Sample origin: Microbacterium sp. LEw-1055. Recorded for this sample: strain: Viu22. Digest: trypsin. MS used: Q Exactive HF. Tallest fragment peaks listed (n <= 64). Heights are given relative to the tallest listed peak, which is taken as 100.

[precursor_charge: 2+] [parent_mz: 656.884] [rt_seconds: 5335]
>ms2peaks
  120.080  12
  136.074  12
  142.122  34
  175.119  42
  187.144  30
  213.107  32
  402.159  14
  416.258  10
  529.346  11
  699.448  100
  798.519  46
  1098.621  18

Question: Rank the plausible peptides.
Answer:
1) LTGNEVGLLLGAR (99%)

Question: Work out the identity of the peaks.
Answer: y1 (175.119); a2 (187.144); TGNE internal (402.159); y4 (416.258); y5 (529.346); y7 (699.448); y8 (798.519); y11 (1098.621)

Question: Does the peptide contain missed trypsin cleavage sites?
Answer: No, none.

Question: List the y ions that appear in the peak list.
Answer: y1, y4, y5, y7, y8 and y11.